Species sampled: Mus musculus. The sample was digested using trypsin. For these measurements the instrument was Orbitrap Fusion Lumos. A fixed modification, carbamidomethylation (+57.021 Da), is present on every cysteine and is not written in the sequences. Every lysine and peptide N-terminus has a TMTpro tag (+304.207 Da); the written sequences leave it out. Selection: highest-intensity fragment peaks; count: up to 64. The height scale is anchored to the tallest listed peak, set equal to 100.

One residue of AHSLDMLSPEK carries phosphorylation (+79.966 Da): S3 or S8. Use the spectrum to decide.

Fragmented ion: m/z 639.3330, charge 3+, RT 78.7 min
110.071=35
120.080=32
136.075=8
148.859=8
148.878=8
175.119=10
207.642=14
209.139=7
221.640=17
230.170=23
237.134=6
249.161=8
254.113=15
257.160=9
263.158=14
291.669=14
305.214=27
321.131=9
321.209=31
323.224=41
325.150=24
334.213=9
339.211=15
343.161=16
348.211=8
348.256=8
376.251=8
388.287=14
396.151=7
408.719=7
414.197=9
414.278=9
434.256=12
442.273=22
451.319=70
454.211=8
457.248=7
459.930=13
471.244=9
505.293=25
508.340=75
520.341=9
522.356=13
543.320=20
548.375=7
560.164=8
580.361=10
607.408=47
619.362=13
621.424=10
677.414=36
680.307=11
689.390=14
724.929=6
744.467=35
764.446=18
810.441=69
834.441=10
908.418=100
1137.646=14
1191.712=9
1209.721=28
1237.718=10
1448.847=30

S3 is the modified position, so the peptide reads AHS[Phospho]LDMLSPEK. The ion evidence from b3+ at 680.307, y4+ at 764.446 and b5+ at 908.418 matches a modified S3 and not a modification on S8.

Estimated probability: 99%
Matched peaks: 110.07 -> imm. H, 257.16 -> b2++, 291.67 -> b3-H3PO4++, 305.21 -> whole tag, 339.21 -> y3++, 348.21 -> b4-H3PO4++, 348.26 -> a1+, 376.25 -> b1+, 451.32 -> y1+, 471.24 -> b6-H3PO4++, 580.36 -> y2+, 677.41 -> y3+, 680.31 -> b3+, 764.45 -> y4+, 810.44 -> b5-H3PO4+, 908.42 -> b5+